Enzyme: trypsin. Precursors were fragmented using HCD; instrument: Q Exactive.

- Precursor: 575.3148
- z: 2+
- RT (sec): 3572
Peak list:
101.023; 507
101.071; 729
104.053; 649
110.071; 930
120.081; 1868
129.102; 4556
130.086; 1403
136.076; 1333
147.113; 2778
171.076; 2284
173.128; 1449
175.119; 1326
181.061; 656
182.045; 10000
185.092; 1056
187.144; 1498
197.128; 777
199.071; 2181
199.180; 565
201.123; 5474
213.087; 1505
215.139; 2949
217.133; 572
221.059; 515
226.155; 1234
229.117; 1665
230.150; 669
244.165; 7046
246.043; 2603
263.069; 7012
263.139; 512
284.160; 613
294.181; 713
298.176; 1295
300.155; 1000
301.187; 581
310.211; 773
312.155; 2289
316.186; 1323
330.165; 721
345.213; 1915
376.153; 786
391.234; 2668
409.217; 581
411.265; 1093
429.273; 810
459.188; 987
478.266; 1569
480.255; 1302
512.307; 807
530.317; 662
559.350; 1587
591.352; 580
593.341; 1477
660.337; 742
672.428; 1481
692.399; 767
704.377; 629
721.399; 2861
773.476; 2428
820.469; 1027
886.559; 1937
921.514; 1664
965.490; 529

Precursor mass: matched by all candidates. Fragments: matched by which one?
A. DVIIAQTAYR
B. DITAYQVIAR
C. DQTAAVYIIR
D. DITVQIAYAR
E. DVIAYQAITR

The answer is D. Compare the matched b and y ions: 3 for A, 5 for B, 1 for C, 9 for D and 1 for E.

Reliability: confident
Peak annotations:
201.123: a2
721.399: y6
312.155: b3-H2O
229.117: b2
921.514: y8
593.341: y5
136.076: immonium Y
175.119: y1
480.255: y4
820.469: y7
101.071: immonium Q
330.165: b3
704.377: y6-NH3
409.217: y3